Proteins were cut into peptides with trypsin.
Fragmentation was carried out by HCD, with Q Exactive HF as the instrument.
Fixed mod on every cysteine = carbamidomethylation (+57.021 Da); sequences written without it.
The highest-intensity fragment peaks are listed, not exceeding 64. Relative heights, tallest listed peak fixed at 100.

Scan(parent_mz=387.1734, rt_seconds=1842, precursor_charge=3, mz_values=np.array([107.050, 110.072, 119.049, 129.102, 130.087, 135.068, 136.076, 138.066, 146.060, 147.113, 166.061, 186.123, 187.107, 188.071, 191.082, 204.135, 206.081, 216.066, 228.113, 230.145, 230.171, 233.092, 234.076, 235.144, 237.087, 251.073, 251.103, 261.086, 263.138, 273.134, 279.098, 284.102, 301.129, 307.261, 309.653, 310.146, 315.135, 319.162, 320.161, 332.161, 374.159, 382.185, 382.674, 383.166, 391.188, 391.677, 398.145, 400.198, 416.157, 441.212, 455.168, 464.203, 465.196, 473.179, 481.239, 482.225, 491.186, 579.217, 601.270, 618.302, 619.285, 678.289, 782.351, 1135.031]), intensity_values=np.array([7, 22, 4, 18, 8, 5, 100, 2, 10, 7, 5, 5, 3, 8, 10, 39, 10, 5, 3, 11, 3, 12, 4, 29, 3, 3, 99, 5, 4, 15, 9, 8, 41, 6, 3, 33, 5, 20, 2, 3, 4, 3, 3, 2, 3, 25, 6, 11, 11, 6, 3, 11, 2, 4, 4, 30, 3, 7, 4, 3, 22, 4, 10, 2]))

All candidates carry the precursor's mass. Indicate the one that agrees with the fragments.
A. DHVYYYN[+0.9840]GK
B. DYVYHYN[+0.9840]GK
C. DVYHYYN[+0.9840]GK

Select B (DYVYHYN[+0.9840]GK). A count of matched b and y ions gives 5 for A, 11 for B and 7 for C.

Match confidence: near certain
Fragment annotation: 136.076 immonium Y, 251.103 a2, 301.129 YH internal, 204.135 y2, 310.146 y5++, 482.225 y4, 235.144 YV-CO internal, 391.677 y6++, 619.285 y5, 110.072 immonium H, 319.162 y3, 129.102 y1-H2O, 273.134 YH-CO internal, 416.157 HYN[+0.9840] internal, 400.198 VYH internal, 782.351 y6, 279.098 b2, 130.087 y1-NH3, 147.113 y1, 579.217 YHYN[+0.9840] internal, 441.212 y7++, 186.123 y2-H2O, 261.086 b2-H2O, 263.138 YV internal, 678.289 b5, 473.179 HYN[+0.9840]G internal, 187.107 y2-NH3, 465.196 y4-NH3, 383.166 y6-NH3++